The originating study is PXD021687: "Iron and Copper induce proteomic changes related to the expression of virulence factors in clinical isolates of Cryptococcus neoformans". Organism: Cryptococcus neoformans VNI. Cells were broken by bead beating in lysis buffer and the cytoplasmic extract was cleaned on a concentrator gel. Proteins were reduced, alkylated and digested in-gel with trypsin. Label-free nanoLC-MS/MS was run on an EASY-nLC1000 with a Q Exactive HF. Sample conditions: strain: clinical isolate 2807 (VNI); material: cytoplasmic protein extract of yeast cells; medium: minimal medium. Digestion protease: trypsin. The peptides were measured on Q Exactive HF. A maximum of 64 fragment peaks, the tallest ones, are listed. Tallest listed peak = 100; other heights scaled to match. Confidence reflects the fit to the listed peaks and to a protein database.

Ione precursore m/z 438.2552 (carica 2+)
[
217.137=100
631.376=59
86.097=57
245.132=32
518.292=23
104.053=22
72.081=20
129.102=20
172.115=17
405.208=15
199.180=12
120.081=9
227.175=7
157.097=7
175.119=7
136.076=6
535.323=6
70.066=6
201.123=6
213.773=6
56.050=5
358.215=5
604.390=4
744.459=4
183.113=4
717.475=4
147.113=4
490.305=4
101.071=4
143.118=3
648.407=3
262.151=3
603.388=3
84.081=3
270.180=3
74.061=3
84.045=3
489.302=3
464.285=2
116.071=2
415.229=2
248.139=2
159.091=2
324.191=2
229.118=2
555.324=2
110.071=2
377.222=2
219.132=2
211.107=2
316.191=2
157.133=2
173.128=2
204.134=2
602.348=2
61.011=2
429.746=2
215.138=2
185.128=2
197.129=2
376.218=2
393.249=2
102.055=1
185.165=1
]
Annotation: 86.10 immonium L/I, 104.05 immonium M, 175.12 y1, 199.18 IL-CO internal, 217.14 a2, 227.18 IL internal, 245.13 b2, 262.15 y2, 316.19 y5^2, 358.22 b3, 405.21 y3, 518.29 y4, 631.38 y5, 744.46 y6
Candidate: MILIE[Methyl]SR, 0.90
Mass error: +1.4 ppm; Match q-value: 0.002; From protein: Small subunit ribosomal protein S13e (CNAG_01153, J9VKK2); Position in protein: 115-121